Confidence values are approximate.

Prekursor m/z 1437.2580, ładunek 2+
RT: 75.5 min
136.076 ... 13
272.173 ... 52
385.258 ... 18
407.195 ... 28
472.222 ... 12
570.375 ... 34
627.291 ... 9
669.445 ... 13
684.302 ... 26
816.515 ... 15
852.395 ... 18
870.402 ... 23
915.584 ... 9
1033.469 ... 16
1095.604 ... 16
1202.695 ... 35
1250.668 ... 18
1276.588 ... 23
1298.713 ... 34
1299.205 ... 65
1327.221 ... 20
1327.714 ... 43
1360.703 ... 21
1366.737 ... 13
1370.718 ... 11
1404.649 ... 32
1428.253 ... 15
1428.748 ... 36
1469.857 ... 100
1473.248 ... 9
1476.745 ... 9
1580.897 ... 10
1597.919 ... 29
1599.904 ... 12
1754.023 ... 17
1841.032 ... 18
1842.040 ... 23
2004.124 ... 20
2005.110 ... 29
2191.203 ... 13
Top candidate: YGGPPPDSVYSGVQPGIGTEVFVGKIPR, 99%
Modifications: none
Mass error: +8.9 ppm
Share of listed intensity explained: 83%
Backbone bonds with an ion: 16 of 27
Protein's organism: Homo sapiens
Observed mass: 2872.501 Da
Residues the ladder does not order: Y1-G2, P6-D7, S8-V9, G12-V13, P15-I17, G18-E20, G24-K25, P27-R28
Annotation: {"272.17": "y2+", "385.26": "y3+", "570.38": "y5+", "669.45": "y6+", "816.52": "y7+", "915.58": "y8+", "1202.70": "y11+", "1469.86": "y14+", "1597.92": "y15+", "1754.02": "y17+", "1841.03": "y18+", "1095.60": "y21++", "1298.71": "y25++", "1327.22": "y26++", "472.22": "b5+", "684.30": "b7+", "870.40": "b9+", "1033.47": "b10+", "1276.59": "b13+", "1404.65": "b14+", "1580.90": "y15-NH3+", "852.40": "b9-H2O+", "1428.25": "precursor-H2O++", "1428.75": "precursor-NH3++", "407.20": "internal PPPD", "136.08": "imm Y", "1299.21": "y25++ isotope", "1327.71": "y26++ isotope", "1842.04": "y18+ isotope"}

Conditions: Sample from Homo sapiens. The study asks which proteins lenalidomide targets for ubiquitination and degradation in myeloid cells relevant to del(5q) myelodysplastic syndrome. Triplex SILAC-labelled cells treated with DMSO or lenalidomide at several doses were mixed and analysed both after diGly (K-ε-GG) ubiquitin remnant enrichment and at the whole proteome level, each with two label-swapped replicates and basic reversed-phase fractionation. Experimental condition: extract: whole proteome; method: triplex SILAC (light/medium/heavy), basic reversed-phase fractionation, Q Exactive; silac mix: light DMSO, medium lenalidomide 1 uM, heavy lenalidomide 10 uM; fraction: 17. Digestion enzyme: trypsin. Spectra were acquired by HCD fragmentation.